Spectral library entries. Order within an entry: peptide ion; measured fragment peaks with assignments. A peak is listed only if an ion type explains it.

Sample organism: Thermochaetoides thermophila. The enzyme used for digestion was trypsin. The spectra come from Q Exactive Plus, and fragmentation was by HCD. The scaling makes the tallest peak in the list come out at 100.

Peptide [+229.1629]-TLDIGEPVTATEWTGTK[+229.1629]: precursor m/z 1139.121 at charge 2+
159.091 ... 2 immonium W
230.170 ... 35 tag ion
280.164 ... 2 int. PVT-H2O
298.175 ... 2 int. PVT
303.222 ... 5 a1
331.217 ... 19 b1
376.275 ... 18 y1
416.306 ... 5 a2
444.301 ... 14 b2
477.323 ... 8 y2
534.343 ... 27 y3
541.318 ... 2 b3-H2O
559.327 ... 100 b3
635.391 ... 26 y4
644.418 ... 4 a4
672.411 ... 26 b4
729.433 ... 21 b5
821.471 ... 27 y5
830.481 ... 26 a6
840.465 ... 2 b6-H2O
858.475 ... 73 b6
950.513 ... 9 y6
955.530 ... 7 b7
1026.606 ... 3 a8
1051.559 ... 14 y7
1054.596 ... 12 b8
1122.595 ... 10 y8
1130.113 ... 16 p-H2O++
1155.643 ... 5 b9
1208.663 ... 2 b10-H2O
1209.670 ... 2 b10-H2O M+1
1223.642 ... 16 y9
1226.683 ... 6 b10
1327.724 ... 3 b11
1401.754 ... 3 y11-H2O
1419.765 ... 35 y11
1456.772 ... 6 b12
1548.807 ... 3 y12
1605.829 ... 8 y13
1718.925 ... 3 y14
Confidence: 99%

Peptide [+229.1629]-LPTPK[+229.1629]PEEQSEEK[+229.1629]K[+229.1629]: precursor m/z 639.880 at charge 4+
230.170 ... 38 tag ion
315.258 ... 17 a1
343.253 ... 46 b1
367.270 ... 5 y2++
376.275 ... 5 y1
431.790 ... 5 y3++
498.335 ... 19 b5++
541.354 ... 6 b3
603.858 ... 7 y6++
611.386 ... 5 b7++
635.380 ... 9 p-H2O++++
635.629 ... 13 p-NH3++++
653.418 ... 5 int. PTPK[+229.1629]
668.377 ... 7 y7++
672.723 ... 25 y11+++
675.911 ... 4 b8++
706.404 ... 4 y12+++
727.752 ... 3 b13+++
732.899 ... 2 y8++
738.757 ... 100 y13+++
781.427 ... 38 y9++
1008.578 ... 6 y11++
Confidence: 99%